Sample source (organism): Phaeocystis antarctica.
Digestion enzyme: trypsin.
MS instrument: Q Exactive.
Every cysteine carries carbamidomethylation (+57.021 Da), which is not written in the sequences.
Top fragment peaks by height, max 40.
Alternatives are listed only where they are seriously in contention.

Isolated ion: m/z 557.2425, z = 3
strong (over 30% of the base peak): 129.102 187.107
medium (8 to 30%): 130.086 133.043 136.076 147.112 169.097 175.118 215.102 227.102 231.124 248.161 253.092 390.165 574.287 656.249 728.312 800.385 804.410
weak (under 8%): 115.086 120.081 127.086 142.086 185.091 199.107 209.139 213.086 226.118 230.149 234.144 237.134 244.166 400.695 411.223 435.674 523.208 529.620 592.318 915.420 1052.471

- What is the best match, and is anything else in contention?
  DVCDKHDPEYYTK (0.99)

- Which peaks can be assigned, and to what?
  y1-H2O+ (129.102); y1-NH3+ (130.086); imm C(cam) (133.043); imm Y (136.076); y1+ (147.112); internal DP-CO (185.091); a2+ (187.107); internal PE-CO (199.107); internal DP (213.086); b2+ (215.102); internal PE (227.102); y2-H2O+ (230.149); y2+ (248.161); internal HD (253.092); internal PEY (390.165); y6++ (400.695); y3+ (411.223); b7++ (435.674); y4+ (574.287); y11++ (728.312); y6+ (800.385); y7+ (915.420); y8+ (1052.471)

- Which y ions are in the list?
  y1, y2, y3, y4, y6, y7, y8 and y11.

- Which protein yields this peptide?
  coproporphyrinogen oxidase (PANT1444_LOCUS7953, A0A7S0EH10), residues 248 to 260 (shared; other genes: 1).

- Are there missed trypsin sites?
  The count is 1, after K5.